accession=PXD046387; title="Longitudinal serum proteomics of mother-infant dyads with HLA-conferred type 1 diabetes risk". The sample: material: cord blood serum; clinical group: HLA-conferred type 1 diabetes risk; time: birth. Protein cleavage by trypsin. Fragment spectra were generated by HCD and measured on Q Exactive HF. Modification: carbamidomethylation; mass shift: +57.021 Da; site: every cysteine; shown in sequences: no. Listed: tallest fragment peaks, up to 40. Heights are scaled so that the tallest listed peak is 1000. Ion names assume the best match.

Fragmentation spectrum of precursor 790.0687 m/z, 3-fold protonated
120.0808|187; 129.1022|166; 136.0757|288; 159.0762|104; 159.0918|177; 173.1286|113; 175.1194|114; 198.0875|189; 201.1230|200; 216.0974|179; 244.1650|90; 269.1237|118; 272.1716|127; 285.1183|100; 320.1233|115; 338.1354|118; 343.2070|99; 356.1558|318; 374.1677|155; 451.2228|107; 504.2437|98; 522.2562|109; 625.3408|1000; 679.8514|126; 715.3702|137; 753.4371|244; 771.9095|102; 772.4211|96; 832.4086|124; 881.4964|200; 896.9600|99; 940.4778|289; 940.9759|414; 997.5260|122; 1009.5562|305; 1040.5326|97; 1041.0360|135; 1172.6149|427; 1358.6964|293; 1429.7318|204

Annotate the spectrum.
175.1194	y1
272.1716	y2
343.2070	y3
625.3408	y6
753.4371	y7
881.4964	y8
1009.5562	y9
1172.6149	y10
1358.6964	y11
679.8514	y11++
1429.7318	y12
715.3702	y12++
771.9095	y13++
896.9600	y15++
940.4778	y16++
216.0974	b2
198.0875	b2-H2O
285.1183	b3-H2O
320.1233	int SSY-H2O
338.1354	int SSY
136.0757	immonium Y
159.0918	immonium W
940.9759	y16++ isotope

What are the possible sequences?
SQSVSSSYLAWYQQKPGQAPR (0.90)